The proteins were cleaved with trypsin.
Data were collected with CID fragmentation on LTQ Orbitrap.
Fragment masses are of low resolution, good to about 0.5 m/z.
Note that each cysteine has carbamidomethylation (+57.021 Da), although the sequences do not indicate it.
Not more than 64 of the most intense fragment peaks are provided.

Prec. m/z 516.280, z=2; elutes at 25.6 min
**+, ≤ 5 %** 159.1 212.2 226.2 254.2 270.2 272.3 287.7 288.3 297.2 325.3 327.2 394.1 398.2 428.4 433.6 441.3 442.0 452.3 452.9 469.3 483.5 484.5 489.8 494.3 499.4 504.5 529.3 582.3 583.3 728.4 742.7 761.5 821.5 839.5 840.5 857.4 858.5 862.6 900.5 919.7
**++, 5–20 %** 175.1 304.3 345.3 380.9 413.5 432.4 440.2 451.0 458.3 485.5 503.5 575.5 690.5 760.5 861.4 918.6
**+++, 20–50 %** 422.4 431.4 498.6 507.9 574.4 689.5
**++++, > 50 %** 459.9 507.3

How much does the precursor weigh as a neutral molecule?
That works out to 1030.545 Da: (m/z − 1.00728) × 2.

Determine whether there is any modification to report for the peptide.
No reportable modification.

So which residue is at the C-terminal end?
R, that is, arginine.

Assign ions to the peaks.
{"p-H2O++": 507.3, "y9++": 459.9, "y8-H2O++": 422.4, "y8++": 431.4, "y5+": 574.4, "y6+": 689.5, "y7+": 760.5, "y9-H2O++": 451.0, "y4+": 503.5, "y4-H2O+": 485.5, "y7++": 380.9, "y6+ isotope": 690.5, "y1+": 175.1, "b5-H2O+": 440.2, "y6++": 345.3, "y5+ isotope": 575.5, "b5+": 458.3, "y2+": 304.3, "y8+": 861.4, "y9+": 918.6, "b9-H2O+": 839.5, "b9+": 857.4, "y7+ isotope": 761.5, "b7-H2O+": 582.3, "b4-H2O+": 325.3, "y5++": 287.7, "y4+ isotope": 504.5, "b3+": 272.3, "y9+ isotope": 919.7, "b3-H2O+": 254.2, "y8+ isotope": 862.6, "b9+ isotope": 858.5, "b7-H2O+ isotope": 583.3, "b5-H2O+ isotope": 441.3}

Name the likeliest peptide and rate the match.
IGTADAAKER
P(correct): 0.99
Close rivals: none close

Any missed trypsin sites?
1, located after K8.

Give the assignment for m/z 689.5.
The identity of the m/z 689.5 peak is y6+: the last 6 residues (DAAKER), charge 1+.

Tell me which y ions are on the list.
y1, y2, y4, y5, y6, y7, y8 and y9.

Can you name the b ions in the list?
b3, b5 and b9.